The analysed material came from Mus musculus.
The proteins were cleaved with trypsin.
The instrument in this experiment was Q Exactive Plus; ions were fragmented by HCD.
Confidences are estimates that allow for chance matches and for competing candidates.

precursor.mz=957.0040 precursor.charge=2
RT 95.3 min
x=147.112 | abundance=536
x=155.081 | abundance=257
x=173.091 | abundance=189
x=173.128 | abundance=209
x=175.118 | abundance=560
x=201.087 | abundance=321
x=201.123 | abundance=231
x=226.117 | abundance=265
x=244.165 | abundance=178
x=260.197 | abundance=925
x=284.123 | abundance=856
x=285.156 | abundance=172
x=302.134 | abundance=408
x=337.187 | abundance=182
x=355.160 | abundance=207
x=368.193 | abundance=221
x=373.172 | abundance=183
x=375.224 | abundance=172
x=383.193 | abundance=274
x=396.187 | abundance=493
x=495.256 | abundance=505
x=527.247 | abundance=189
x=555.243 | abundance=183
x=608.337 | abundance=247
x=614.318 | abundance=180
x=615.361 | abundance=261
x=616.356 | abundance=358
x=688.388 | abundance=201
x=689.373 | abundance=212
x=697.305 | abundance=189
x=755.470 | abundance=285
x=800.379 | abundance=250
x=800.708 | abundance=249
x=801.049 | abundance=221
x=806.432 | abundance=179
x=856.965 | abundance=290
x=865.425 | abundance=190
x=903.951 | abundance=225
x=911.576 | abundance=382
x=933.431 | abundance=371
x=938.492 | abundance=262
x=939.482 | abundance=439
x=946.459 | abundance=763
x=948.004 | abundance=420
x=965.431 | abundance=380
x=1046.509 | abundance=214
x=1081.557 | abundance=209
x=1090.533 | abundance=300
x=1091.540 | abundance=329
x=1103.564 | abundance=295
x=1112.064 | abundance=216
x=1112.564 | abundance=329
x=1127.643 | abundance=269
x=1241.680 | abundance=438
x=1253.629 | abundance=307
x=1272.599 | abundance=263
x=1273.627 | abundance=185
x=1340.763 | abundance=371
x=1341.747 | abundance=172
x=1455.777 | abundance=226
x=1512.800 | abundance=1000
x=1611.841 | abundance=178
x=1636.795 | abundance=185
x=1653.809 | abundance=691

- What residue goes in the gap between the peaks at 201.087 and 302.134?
  Measured gap 101.047 versus residue mass 101.048: a match to threonine (T).

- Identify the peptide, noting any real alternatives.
  Q[Deamidated]ATVGDVNTDRPGLLDLK
Confidence in the match: very high, 99%
Other contenders: none

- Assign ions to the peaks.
  y1	147.112
internal PG	155.081
a2	173.091
internal TV-CO	173.128
b2	201.087
internal TV	201.123
y2	260.197
b3-H2O	284.123
b3	302.134
internal TVGD	373.172
y3	375.224
b4-H2O	383.193
b6-H2O	555.243
y7	755.470
y15++	806.432
y16++	856.965
y8	911.576
p-H2O++	948.004
y10	1127.643
y11	1241.680
y12	1340.763
y13	1455.777
y14	1512.800
b16-NH3	1636.795
b16	1653.809

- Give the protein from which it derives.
  Acyl-CoA-binding protein (Dbi, P31786), residues 34 to 51.

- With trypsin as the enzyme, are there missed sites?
  None were missed.

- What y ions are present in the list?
  y1, y2, y3, y7, y8, y10, y11, y12, y13, y14, y15 and y16.

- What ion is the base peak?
  The peak at m/z 1512.800 belongs to y14, i.e. the last 14 residues (GDVNTDRPGLLDLK), charge 1+.